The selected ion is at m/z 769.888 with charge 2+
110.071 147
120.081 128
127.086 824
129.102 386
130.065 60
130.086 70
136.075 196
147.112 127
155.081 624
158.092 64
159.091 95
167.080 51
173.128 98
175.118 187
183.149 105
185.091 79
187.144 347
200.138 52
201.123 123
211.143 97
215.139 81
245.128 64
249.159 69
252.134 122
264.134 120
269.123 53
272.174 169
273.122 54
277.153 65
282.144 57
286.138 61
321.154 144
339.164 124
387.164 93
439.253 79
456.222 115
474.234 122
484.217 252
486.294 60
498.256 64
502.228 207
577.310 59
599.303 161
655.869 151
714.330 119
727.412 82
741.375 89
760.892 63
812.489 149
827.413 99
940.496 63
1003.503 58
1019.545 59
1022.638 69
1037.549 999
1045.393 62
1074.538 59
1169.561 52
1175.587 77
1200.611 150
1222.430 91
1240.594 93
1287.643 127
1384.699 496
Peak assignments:
ion	m/z
y1	147.11
y4	498.26
y5	599.30
y6	714.33
y7	827.41
y9	1037.55
y10	1200.61
y11	1287.64
y12	1384.70
y13(2+)	741.38
b2	155.08
b3	252.13
b4	339.16
b5	502.23
y1-18	129.10
y1-17	130.09
y9-18	1019.55
b4-18	321.15
b5-18	484.22
a2	127.09
a5	474.23
int. PS-18	167.08
int. PL-28	183.15
int. PS	185.09
int. PL	211.14
int. PPS-18	264.13
int. PPS	282.14
int. PLLD	439.25
immonium Y	136.08
Peptide: GPPSYPLLDTYSTK
Estimated confidence: high, 99%
Modified residues: none
Molecular formula: C71H107N15O23
Monoisotopic mass: 1537.7664 Da
Backbone bonds with an ion: 10 of 13
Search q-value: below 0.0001
Residues whose order the peaks leave open: P6-L7, Y11-T13
Another precursor seems to contribute: KIIAESGLPILTANDLDEAAKK/3 at m/z 770.77, with b8 812.49, y9 1003.50, y10 1074.54, y11 1175.59

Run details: Source organism: Nasonia vitripennis. Proteins were proteolysed with trypsin. Run on Q Exactive HF.